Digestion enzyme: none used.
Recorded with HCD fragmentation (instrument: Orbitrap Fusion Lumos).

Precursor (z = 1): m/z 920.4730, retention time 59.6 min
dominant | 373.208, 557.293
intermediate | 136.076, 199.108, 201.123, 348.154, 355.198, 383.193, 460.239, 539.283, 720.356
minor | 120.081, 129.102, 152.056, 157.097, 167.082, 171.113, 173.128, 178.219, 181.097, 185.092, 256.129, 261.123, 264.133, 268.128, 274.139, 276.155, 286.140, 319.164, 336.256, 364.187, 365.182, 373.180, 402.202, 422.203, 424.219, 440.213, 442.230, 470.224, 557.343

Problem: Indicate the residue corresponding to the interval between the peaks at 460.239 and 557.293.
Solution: The two peaks differ by 97.054; this matches proline (P), residue mass 97.053.

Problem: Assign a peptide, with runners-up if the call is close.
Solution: SIYPSPTGV [confident]

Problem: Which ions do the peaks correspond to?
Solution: 136.076 (Imm-Y), 157.097 (y2-H2O+), 167.082 (internal PS-H2O), 171.113 (internal PT-CO), 173.128 (a2+), 181.097 (internal PT-H2O), 185.092 (internal PS), 199.108 (internal PT), 201.123 (b2+), 256.129 (internal PTG), 261.123 (internal YP), 268.128 (internal SPT-H2O), 276.155 (y3+), 286.140 (internal SPT), 348.154 (internal YPS), 355.198 (y4-H2O+), 364.187 (b3+), 373.208 (y4+), 383.193 (internal PSPT), 440.213 (internal PSPTG), 442.230 (y5-H2O+), 460.239 (y5+), 539.283 (y6-H2O+), 557.293 (y6+), 720.356 (y7+)

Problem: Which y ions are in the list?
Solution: y3, y4, y5, y6 and y7.